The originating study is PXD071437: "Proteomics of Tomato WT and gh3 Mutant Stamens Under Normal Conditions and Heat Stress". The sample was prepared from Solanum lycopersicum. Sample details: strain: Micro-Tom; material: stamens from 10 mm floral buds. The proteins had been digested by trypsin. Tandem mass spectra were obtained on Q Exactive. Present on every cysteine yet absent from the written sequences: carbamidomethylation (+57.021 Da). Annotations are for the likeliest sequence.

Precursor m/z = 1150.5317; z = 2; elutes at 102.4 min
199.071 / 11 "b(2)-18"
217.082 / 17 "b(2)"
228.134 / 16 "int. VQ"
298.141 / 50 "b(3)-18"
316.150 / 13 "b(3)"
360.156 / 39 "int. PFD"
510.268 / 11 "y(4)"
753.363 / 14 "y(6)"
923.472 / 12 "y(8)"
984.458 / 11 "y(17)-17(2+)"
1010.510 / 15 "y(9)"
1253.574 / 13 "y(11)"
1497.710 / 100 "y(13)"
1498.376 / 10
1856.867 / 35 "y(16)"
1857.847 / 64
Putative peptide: DTVQPFDPFNESGLGWTFSR
Confidence: high
Not ruled out: nothing close
Modifications: none; Elemental formula: C105H146N26O33; Monoisotopic mass: 2299.0546 Da; Error: -2.5 ppm; Intensity explained: 83%; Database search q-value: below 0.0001; Source protein: starch synthase (A0A3Q7FB15); Species: Solanum lycopersicum; Neutral mass: 2299.049 Da